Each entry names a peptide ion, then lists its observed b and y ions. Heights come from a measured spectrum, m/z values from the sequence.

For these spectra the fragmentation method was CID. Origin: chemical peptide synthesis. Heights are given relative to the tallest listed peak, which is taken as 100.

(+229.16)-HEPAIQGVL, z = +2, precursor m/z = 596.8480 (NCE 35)
mass_to_charge 332.684, y 2, id b4^2
mass_to_charge 367.229, y 1, id b1
mass_to_charge 389.226, y 3, id b5^2
mass_to_charge 416.250, y 4, id y4
mass_to_charge 453.256, y 25, id b6^2
mass_to_charge 481.766, y 100, id b7^2
mass_to_charge 496.272, y 7, id b2
mass_to_charge 531.301, y 81, id b8^2
mass_to_charge 664.362, y 4, id b4
mass_to_charge 697.424, y 4, id y7
mass_to_charge 777.446, y 16, id b5
mass_to_charge 905.504, y 4, id b6
mass_to_charge 962.526, y 2, id b7

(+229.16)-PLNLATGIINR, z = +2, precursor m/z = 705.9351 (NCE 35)
mass_to_charge 289.162, y 5, id y2
mass_to_charge 327.223, y 3, id b1
mass_to_charge 402.246, y 13, id y3
mass_to_charge 440.307, y 76, id b2
mass_to_charge 515.330, y 9, id y4
mass_to_charge 554.350, y 89, id b3
mass_to_charge 572.352, y 32, id y5
mass_to_charge 667.434, y 75, id b4
mass_to_charge 673.399, y 58, id y6
mass_to_charge 738.471, y 61, id b5
mass_to_charge 744.436, y 85, id y7
mass_to_charge 839.519, y 46, id b6
mass_to_charge 857.520, y 59, id y8
mass_to_charge 896.540, y 80, id b7
mass_to_charge 971.563, y 97, id y9
mass_to_charge 1009.624, y 100, id b8
mass_to_charge 1084.647, y 28, id y10
mass_to_charge 1122.708, y 50, id b9
mass_to_charge 1236.751, y 57, id b10

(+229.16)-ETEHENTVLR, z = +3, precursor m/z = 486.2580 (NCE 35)
mass_to_charge 175.119, y 21, id y1
mass_to_charge 288.203, y 12, id y2
mass_to_charge 301.685, y 1, id y5^2
mass_to_charge 359.213, y 7, id b1
mass_to_charge 363.685, y 100, id b4^2
mass_to_charge 366.206, y 1, id y6^2
mass_to_charge 387.271, y 14, id y3
mass_to_charge 428.206, y 66, id b5^2
mass_to_charge 434.735, y 35, id y7^2
mass_to_charge 460.260, y 12, id b2
mass_to_charge 499.257, y 1, id y8^2
mass_to_charge 535.751, y 14, id b7^2
mass_to_charge 549.781, y 4, id y9^2
mass_to_charge 585.285, y 14, id b8^2
mass_to_charge 589.303, y 68, id b3
mass_to_charge 602.362, y 74, id y5
mass_to_charge 641.827, y 43, id b9^2
mass_to_charge 726.362, y 17, id b4
mass_to_charge 731.405, y 53, id y6
mass_to_charge 855.405, y 1, id b5
mass_to_charge 868.464, y 2, id y7

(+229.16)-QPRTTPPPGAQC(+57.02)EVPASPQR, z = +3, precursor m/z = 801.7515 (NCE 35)
mass_to_charge 306.195, y 1, id b3^2
mass_to_charge 328.180, y 2, id y6^2
mass_to_charge 356.719, y 2, id b4^2
mass_to_charge 358.229, y 15, id b1
mass_to_charge 400.230, y 6, id y3
mass_to_charge 407.243, y 3, id b5^2
mass_to_charge 455.282, y 2, id b2
mass_to_charge 487.262, y 6, id y4
mass_to_charge 504.295, y 16, id b7^2
mass_to_charge 552.822, y 5, id b8^2
mass_to_charge 558.299, y 4, id y5
mass_to_charge 581.333, y 11, id b9^2
mass_to_charge 611.383, y 2, id b3
mass_to_charge 616.851, y 8, id b10^2
mass_to_charge 650.309, y 1, id y12^2
mass_to_charge 655.352, y 99, id y6
mass_to_charge 680.880, y 31, id b11^2
mass_to_charge 698.836, y 4, id y13^2
mass_to_charge 712.430, y 2, id b4
mass_to_charge 747.362, y 28, id y14^2
mass_to_charge 754.421, y 30, id y7
mass_to_charge 760.896, y 13, id b12^2
mass_to_charge 813.478, y 12, id b5
mass_to_charge 825.417, y 100, id b13^2
mass_to_charge 874.951, y 75, id b14^2
mass_to_charge 883.463, y 16, id y8
mass_to_charge 910.531, y 1, id b6
mass_to_charge 923.478, y 2, id b15^2
mass_to_charge 958.996, y 9, id b16^2
mass_to_charge 1002.512, y 11, id b17^2
mass_to_charge 1007.584, y 1, id b7
mass_to_charge 1023.513, y 41, id y19^2
mass_to_charge 1043.494, y 20, id y9
mass_to_charge 1115.068, y 10, id b19^2
mass_to_charge 1161.658, y 3, id b9
mass_to_charge 1171.552, y 6, id y10
mass_to_charge 1232.695, y 8, id b10
mass_to_charge 1242.590, y 3, id y11
mass_to_charge 1299.611, y 4, id y12
mass_to_charge 1360.753, y 3, id b11
mass_to_charge 1396.664, y 9, id y13
mass_to_charge 1493.717, y 3, id y14
mass_to_charge 1590.769, y 3, id y15
mass_to_charge 1649.827, y 1, id b13
mass_to_charge 1748.895, y 2, id b14

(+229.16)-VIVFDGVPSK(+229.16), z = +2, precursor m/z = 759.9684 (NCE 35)
mass_to_charge 329.239, y 18, id b1
mass_to_charge 358.729, y 2, id y5^2
mass_to_charge 376.276, y 14, id y1
mass_to_charge 416.242, y 1, id y6^2
mass_to_charge 442.323, y 23, id b2
mass_to_charge 463.308, y 3, id y2
mass_to_charge 489.777, y 2, id y7^2
mass_to_charge 541.391, y 30, id b3
mass_to_charge 560.361, y 58, id y3
mass_to_charge 659.429, y 10, id y4
mass_to_charge 688.460, y 24, id b4
mass_to_charge 716.450, y 100, id y5
mass_to_charge 803.486, y 97, id b5
mass_to_charge 831.477, y 27, id y6
mass_to_charge 860.508, y 12, id b6
mass_to_charge 959.576, y 24, id b7
mass_to_charge 978.546, y 30, id y7
mass_to_charge 1056.629, y 1, id b8
mass_to_charge 1077.614, y 14, id y8
mass_to_charge 1143.661, y 5, id b9
mass_to_charge 1190.698, y 15, id y9

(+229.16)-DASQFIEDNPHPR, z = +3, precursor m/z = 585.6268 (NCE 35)
mass_to_charge 175.119, y 4, id y1
mass_to_charge 205.119, y 7, id y3^2
mass_to_charge 253.645, y 20, id y4^2
mass_to_charge 272.172, y 63, id y2
mass_to_charge 310.667, y 16, id y5^2
mass_to_charge 345.197, y 2, id b1
mass_to_charge 368.180, y 7, id y6^2
mass_to_charge 409.231, y 12, id y3
mass_to_charge 416.234, y 4, id b2
mass_to_charge 432.702, y 11, id y7^2
mass_to_charge 489.244, y 19, id y8^2
mass_to_charge 503.266, y 8, id b3
mass_to_charge 506.283, y 63, id y4
mass_to_charge 562.778, y 12, id y9^2
mass_to_charge 620.326, y 25, id y5
mass_to_charge 631.325, y 79, id b4
mass_to_charge 705.842, y 2, id y12^2
mass_to_charge 735.353, y 42, id y6
mass_to_charge 742.354, y 64, id b11^2
mass_to_charge 778.393, y 100, id b5
mass_to_charge 790.881, y 3, id b12^2
mass_to_charge 864.396, y 67, id y7
mass_to_charge 891.477, y 23, id b6
mass_to_charge 977.480, y 13, id y8
mass_to_charge 1020.520, y 7, id b7
mass_to_charge 1124.548, y 3, id y9
mass_to_charge 1135.547, y 15, id b8
mass_to_charge 1249.590, y 11, id b9

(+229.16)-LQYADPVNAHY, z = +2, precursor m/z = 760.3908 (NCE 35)
mass_to_charge 319.140, y 8, id y2
mass_to_charge 343.254, y 2, id b1
mass_to_charge 390.177, y 2, id y3
mass_to_charge 471.313, y 2, id b2
mass_to_charge 504.220, y 4, id y4
mass_to_charge 634.376, y 3, id b3
mass_to_charge 669.854, y 23, id b10^2
mass_to_charge 700.341, y 66, id y6
mass_to_charge 705.413, y 4, id b4
mass_to_charge 815.368, y 1, id y7
mass_to_charge 820.440, y 100, id b5
mass_to_charge 886.405, y 1, id y8
mass_to_charge 1016.561, y 9, id b7
mass_to_charge 1049.469, y 1, id y9
mass_to_charge 1130.604, y 8, id b8
mass_to_charge 1177.527, y 1, id y10
mass_to_charge 1201.641, y 29, id b9

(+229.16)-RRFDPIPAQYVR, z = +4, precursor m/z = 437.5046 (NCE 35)
mass_to_charge 175.119, y 22, id y1
mass_to_charge 219.129, y 3, id y3^2
mass_to_charge 230.485, y 2, id b3^3
mass_to_charge 268.827, y 65, id b4^3
mass_to_charge 271.690, y 3, id b2^2
mass_to_charge 274.187, y 21, id y2
mass_to_charge 283.158, y 4, id y4^2
mass_to_charge 301.178, y 3, id b5^3
mass_to_charge 338.873, y 60, id b6^3
mass_to_charge 367.203, y 58, id y6^2
mass_to_charge 371.224, y 41, id b7^3
mass_to_charge 386.271, y 3, id b1
mass_to_charge 394.903, y 100, id b8^3
mass_to_charge 402.738, y 63, id b4^2
mass_to_charge 423.745, y 6, id y7^2
mass_to_charge 451.264, y 2, id b5^2
mass_to_charge 472.272, y 21, id y8^2
mass_to_charge 491.944, y 35, id b10^3
mass_to_charge 507.806, y 86, id b6^2
mass_to_charge 524.966, y 5, id b11^3
mass_to_charge 529.785, y 5, id y9^2
mass_to_charge 542.372, y 4, id b2
mass_to_charge 565.309, y 28, id y4
mass_to_charge 591.851, y 70, id b8^2
mass_to_charge 636.346, y 7, id y5
mass_to_charge 655.880, y 14, id b9^2
mass_to_charge 733.399, y 21, id y6
mass_to_charge 737.412, y 1, id b10^2
mass_to_charge 943.536, y 6, id y8

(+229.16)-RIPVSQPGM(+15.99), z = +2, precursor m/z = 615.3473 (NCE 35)
mass_to_charge 223.075, y 8, id y2
mass_to_charge 320.127, y 57, id y3
mass_to_charge 386.271, y 16, id b1
mass_to_charge 391.758, y 3, id b5^2
mass_to_charge 448.186, y 4, id y4
mass_to_charge 455.787, y 41, id b6^2
mass_to_charge 499.355, y 19, id b2
mass_to_charge 504.314, y 16, id b7^2
mass_to_charge 532.824, y 54, id b8^2
mass_to_charge 535.218, y 7, id y5
mass_to_charge 695.477, y 20, id b4
mass_to_charge 731.339, y 11, id y7
mass_to_charge 782.509, y 11, id b5
mass_to_charge 844.423, y 6, id y8
mass_to_charge 910.567, y 100, id b6
mass_to_charge 1064.641, y 8, id b8

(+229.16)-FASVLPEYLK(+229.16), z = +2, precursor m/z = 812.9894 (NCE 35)
mass_to_charge 376.276, y 20, id y1
mass_to_charge 377.239, y 12, id b1
mass_to_charge 448.276, y 12, id b2
mass_to_charge 489.360, y 9, id y2
mass_to_charge 535.308, y 20, id b3
mass_to_charge 634.376, y 42, id b4
mass_to_charge 652.423, y 18, id y3
mass_to_charge 747.460, y 86, id b5
mass_to_charge 781.466, y 5, id y4
mass_to_charge 878.518, y 100, id y5
mass_to_charge 973.556, y 11, id b7
mass_to_charge 991.603, y 35, id y6
mass_to_charge 1090.671, y 8, id y7
mass_to_charge 1136.619, y 6, id b8
mass_to_charge 1177.703, y 17, id y8
mass_to_charge 1248.740, y 15, id y9
mass_to_charge 1249.703, y 14, id b9